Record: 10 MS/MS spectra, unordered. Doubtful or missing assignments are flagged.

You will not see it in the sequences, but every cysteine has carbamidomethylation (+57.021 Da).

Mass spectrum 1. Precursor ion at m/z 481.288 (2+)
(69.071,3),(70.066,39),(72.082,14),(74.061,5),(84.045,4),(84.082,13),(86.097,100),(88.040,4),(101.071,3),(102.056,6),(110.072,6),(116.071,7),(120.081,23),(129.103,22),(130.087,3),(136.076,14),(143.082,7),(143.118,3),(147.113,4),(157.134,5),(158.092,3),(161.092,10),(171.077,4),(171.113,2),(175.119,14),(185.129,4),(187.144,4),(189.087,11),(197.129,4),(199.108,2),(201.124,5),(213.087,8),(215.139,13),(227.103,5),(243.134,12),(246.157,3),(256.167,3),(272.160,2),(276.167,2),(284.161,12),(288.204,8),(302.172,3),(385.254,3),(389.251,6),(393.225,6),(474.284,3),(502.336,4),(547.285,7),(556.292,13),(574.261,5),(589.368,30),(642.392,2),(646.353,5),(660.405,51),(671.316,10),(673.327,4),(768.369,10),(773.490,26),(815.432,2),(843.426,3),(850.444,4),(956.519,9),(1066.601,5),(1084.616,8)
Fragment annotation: imm(T) 74.061; imm(L/I) 86.097; internal IA-CO 157.134; y1-NH3+ 158.092; a2+ 161.092; b2-H2O+ 171.077; y1+ 175.119; internal IA 185.129; internal TI-CO 187.144; b2+ 189.087; internal TI-H2O 197.129; internal SL 201.124; internal TI 215.139; internal IAS 272.160; y2+ 276.167; b3-H2O+ 284.161; b3+ 302.172; y3+ 389.251; y4+ 502.336; y5+ 589.368; y6-H2O+ 642.392; y6+ 660.405; y7+ 773.490
Interpretation: STIASLITR
Estimated probability: 0.99
Runners-up: none close

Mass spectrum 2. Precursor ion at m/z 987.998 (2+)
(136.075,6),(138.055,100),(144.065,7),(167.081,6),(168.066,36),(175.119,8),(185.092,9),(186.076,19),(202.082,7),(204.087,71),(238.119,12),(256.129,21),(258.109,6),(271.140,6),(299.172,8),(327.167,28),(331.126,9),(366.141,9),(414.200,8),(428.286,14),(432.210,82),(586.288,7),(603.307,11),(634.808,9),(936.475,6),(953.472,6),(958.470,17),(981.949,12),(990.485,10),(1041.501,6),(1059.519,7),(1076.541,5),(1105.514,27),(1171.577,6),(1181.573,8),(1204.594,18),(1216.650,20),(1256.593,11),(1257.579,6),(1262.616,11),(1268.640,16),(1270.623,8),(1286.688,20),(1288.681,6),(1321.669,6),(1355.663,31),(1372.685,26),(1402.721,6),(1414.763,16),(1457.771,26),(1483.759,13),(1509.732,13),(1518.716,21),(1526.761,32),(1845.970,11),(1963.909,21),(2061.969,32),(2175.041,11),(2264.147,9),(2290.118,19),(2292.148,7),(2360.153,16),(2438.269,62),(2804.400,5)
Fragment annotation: imm(Y) 136.075; y4+ 428.286; y8-NH3+ 953.472; y10+ 1216.650
Interpretation: TEQESLAFVQNYHPALK
Estimated probability: 0.60
Runners-up: NAIDCALWNLEAATRQK with an M+1 precursor 0.05

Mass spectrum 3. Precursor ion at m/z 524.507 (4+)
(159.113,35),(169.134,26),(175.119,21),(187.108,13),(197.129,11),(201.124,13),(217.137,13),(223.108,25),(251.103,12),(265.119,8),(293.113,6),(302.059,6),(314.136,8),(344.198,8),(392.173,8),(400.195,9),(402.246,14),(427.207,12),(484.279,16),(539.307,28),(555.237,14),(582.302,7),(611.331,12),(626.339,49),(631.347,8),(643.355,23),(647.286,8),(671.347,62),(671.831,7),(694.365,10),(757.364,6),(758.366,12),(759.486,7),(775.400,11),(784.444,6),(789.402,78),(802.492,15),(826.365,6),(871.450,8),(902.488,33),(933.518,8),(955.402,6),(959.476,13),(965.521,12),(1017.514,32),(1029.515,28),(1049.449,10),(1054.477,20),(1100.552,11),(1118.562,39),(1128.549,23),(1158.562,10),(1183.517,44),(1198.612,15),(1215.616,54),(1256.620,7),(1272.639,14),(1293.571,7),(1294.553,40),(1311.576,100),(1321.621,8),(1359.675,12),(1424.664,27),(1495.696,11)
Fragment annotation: y1+ 175.119; y3+ 392.173; b4+ 400.195; y4+ 555.237; b6-H2O+ 582.302; a7+ 643.355; y10-H2O++ 647.286; b7+ 671.347; b8+ 784.444; y6+ 826.365; y7+ 955.402; y8+ 1054.477; y9+ 1183.517; y10-H2O+ 1293.571; y10-NH3+ 1294.553; y10+ 1311.576; y11+ 1424.664; y12+ 1495.696
Interpretation: GRGEISAIQEVERDYGCR
Estimated probability: 0.99
Runners-up: none close

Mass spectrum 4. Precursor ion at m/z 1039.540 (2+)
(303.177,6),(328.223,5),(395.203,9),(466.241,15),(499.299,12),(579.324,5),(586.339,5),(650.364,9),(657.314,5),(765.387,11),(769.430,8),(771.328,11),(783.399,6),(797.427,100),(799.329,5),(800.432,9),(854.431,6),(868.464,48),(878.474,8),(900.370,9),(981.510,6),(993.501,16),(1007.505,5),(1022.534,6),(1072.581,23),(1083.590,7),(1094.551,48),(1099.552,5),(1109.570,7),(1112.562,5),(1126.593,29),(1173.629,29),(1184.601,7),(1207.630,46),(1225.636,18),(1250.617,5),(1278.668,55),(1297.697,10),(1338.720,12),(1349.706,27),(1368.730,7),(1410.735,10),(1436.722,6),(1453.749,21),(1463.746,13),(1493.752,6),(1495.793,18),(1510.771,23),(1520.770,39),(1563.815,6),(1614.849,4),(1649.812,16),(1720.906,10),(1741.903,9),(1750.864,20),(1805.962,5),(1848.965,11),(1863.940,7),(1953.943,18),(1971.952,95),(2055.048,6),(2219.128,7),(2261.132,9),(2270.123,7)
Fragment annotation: b3+ 328.223; y3+ 395.203; y4+ 466.241; y5+ 579.324; y6+ 650.364; y7+ 765.387; b9-NH3+ 854.431; y8+ 878.474; y9+ 993.501; y10+ 1094.551; y11+ 1207.630; y12+ 1278.668; y13+ 1349.706; y14+ 1463.746; y15+ 1520.770; y16+ 1649.812; y17+ 1750.864; y18+ 1863.940
Interpretation: TILTEGNAALTDLDALAYGR
Estimated probability: 0.99
Runners-up: none close

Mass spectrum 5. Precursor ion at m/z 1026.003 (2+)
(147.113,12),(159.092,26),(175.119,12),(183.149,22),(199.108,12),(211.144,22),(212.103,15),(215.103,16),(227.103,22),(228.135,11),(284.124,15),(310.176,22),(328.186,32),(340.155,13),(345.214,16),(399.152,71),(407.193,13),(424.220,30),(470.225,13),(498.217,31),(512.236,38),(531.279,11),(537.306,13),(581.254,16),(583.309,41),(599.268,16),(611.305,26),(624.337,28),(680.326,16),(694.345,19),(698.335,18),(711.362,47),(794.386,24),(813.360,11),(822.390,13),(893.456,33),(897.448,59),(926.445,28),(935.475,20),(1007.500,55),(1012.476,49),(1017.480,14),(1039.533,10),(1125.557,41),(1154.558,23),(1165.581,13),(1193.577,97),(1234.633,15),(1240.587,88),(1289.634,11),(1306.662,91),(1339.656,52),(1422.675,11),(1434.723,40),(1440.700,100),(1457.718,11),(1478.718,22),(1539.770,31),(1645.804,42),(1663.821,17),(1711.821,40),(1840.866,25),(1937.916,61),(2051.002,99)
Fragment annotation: y1+ 147.113; imm(W) 159.092; a2+ 183.149; internal PE-CO 199.108; b2+ 211.144; internal DV 215.103; internal PE 227.103; internal LN 228.135; internal PEG 284.124; y2+ 310.176; internal VDI 328.186; internal PEGD 399.152; y3-NH3+ 407.193; y3+ 424.220; internal PEGDV 498.217; b5+ 512.236; y4+ 537.306; a6+ 583.309; internal PEGDVT 599.268; b6+ 611.305; y5+ 624.337; b7-H2O+ 694.345; y6+ 711.362; y7+ 897.448; b9+ 926.445; y8+ 1012.476; b10+ 1039.533; y9+ 1125.557; b11+ 1154.558; y10+ 1240.587; y11+ 1339.656; y12+ 1440.700; y13+ 1539.770; y15+ 1711.821; y16+ 1840.866; y17+ 1937.916; p+ 2051.002
Interpretation: LPEGDVTVDIDWSSLNYK
Estimated probability: 0.99
Runners-up: none close

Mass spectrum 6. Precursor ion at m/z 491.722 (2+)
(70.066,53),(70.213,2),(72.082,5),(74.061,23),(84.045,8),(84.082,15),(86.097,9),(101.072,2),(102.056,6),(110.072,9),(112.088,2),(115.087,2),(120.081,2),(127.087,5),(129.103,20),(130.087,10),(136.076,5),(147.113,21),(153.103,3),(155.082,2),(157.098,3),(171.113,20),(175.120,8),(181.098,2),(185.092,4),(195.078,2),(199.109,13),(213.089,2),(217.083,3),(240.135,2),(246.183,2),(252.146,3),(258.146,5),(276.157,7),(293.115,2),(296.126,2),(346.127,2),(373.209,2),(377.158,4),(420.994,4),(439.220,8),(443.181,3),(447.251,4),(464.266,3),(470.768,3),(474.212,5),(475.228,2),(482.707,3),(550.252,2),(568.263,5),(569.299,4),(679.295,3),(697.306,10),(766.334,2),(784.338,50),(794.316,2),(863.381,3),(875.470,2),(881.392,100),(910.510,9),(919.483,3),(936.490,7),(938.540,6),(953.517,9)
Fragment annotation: imm(P) 70.066; a1+ 74.061; imm(E-H2O) 84.045; imm(K-NH3) 84.082; imm(E) 102.056; y1-H2O+ 129.103; y1-NH3+ 130.087; imm(Y) 136.076; y1+ 147.113; internal PS-CO 157.098; a2+ 171.113; b2-H2O+ 181.098; internal PS 185.092; b2+ 199.109; internal SE 217.083; a3+ 258.146; y2+ 276.157; internal EY 293.115; internal SEE 346.127; y3+ 439.220; internal PSEE 443.181; y4-H2O+ 550.252; y4+ 568.263; y5-H2O+ 679.295; y5+ 697.306; y6-H2O+ 766.334; y6+ 784.338; y7-H2O+ 863.381; y7+ 881.392
Interpretation: TPSEEYEK
Estimated probability: 0.99
Runners-up: none close

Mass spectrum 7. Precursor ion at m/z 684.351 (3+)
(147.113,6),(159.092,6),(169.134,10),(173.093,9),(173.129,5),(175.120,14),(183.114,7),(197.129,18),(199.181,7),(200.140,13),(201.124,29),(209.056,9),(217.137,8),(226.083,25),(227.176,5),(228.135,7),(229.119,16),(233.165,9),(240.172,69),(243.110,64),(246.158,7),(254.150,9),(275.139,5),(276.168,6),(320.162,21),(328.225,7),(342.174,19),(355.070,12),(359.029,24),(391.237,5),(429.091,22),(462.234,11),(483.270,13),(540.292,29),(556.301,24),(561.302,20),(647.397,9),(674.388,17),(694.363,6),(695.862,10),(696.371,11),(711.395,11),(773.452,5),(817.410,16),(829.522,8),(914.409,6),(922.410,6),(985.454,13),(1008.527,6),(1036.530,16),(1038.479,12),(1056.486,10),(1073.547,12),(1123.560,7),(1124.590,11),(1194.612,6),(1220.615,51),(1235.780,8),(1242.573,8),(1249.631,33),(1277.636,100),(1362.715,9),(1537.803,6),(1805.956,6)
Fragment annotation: y1+ 175.120; y2+ 276.168; y4+ 462.234; y5+ 561.302; y6+ 674.388; y7+ 773.452
Interpretation: AGFTITDVNPDFVIVGETR
Estimated probability: 0.90
Runners-up: none close

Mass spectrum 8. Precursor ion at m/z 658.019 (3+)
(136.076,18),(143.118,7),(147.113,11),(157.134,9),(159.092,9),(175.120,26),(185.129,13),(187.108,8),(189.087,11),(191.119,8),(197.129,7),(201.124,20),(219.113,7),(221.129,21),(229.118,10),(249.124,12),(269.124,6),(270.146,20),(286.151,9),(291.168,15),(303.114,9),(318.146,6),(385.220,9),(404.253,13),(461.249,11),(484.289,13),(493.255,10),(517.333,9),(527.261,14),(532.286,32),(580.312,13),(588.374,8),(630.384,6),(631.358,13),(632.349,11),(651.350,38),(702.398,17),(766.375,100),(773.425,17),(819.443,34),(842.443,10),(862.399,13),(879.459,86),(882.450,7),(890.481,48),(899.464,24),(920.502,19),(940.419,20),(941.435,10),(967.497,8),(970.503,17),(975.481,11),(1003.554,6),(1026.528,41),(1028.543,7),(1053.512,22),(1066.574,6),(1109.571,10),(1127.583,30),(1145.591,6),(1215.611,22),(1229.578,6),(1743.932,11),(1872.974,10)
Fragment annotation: y1+ 147.113; a2+ 201.124; b2+ 229.118; y6+ 630.384; b11+ 1229.578; y16+ 1743.932; y17+ 1872.974
Interpretation: VEEDRPALGFDIDGVVIK
Estimated probability: 0.90
Runners-up: none close

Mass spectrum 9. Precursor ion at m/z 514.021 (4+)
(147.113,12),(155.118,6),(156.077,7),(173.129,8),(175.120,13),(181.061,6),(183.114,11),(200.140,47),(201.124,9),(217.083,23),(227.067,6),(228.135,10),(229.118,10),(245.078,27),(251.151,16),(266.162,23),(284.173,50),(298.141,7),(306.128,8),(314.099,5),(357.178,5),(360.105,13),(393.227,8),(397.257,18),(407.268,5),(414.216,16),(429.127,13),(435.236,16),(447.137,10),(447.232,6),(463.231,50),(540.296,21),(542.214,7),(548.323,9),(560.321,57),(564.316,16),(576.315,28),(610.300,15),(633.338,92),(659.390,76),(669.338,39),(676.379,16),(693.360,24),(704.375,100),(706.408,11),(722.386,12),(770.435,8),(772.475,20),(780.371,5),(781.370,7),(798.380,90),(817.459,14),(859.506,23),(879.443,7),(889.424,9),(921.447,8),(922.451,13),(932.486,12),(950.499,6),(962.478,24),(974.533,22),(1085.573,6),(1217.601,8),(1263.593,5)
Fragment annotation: y1+ 147.113; internal SI-CO 173.129; internal SI-H2O 183.114; internal SI 201.124; internal DE-CO 217.083; internal DE-H2O 227.067; internal LD 229.118; internal DE 245.078; internal IH 251.151; y2-H2O+ 266.162; y2+ 284.173; internal GALD 357.178; internal DED 360.105; y3+ 397.257; internal YIH 414.216; internal DEDS 447.137; b4-H2O+ 463.231; y4+ 560.321; b5-H2O+ 576.315; b6-H2O+ 633.338; y5+ 659.390; y12-NH3++ 693.360; b7-H2O+ 704.375; b7+ 722.386; y6+ 772.475; b8-H2O+ 817.459; y7+ 859.506; b9-H2O+ 932.486; b9+ 950.499; y8+ 974.533; y9-H2O+ 1085.573; b12-H2O+ 1263.593
Interpretation: ETIHLGALDEDSIVYIHK
Estimated probability: 0.99
Runners-up: none close

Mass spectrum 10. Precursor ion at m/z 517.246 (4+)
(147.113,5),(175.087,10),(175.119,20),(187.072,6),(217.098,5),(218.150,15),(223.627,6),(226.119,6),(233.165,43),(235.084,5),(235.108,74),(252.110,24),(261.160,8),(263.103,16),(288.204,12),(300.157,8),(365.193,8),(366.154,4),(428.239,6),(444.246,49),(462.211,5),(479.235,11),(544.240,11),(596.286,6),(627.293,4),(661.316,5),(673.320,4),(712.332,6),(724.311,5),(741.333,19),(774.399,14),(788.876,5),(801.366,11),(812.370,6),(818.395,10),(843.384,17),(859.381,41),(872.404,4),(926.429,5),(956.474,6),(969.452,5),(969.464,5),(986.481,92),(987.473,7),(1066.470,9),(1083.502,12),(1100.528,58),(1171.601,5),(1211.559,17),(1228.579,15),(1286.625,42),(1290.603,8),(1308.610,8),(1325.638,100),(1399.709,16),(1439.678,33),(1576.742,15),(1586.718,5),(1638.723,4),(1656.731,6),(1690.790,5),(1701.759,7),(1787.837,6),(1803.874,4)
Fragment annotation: y1+ 175.119; internal AD 187.072; y3++ 223.627; internal PQ 226.119; internal FL-CO 233.165; a2+ 235.108; internal NH 252.110; internal FL 261.160; b2+ 263.103; internal LNH 365.193; internal NHN 366.154; y3-H2O+ 428.239; internal LNHN 479.235; b5+ 627.293; b6-NH3+ 724.311; b6+ 741.333; y13++ 788.876; y6-NH3+ 801.366; y6+ 818.395; y7-NH3+ 872.404; y8-NH3+ 969.452; y8+ 986.481; y9-NH3+ 1083.502; y9+ 1100.528; y10-NH3+ 1211.559; y10+ 1228.579; y11-NH3+ 1308.610; y11+ 1325.638; y12+ 1439.678; y13+ 1576.742; y14+ 1690.790; y15+ 1803.874
Interpretation: DFLNHNPQNPAWADRDR
Estimated probability: 0.99
Runners-up: none close

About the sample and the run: The sample derives from Enterobacter cloacae. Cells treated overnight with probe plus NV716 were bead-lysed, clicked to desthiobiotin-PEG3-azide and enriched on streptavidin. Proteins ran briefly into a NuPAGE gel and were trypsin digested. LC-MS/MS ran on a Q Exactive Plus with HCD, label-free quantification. Peptides were generated by digestion with trypsin. Mass spectrometer used: Q Exactive Plus. These are deconvoluted peaks, so an ion of higher charge, the precursor included, can appear at its 1+ m/z.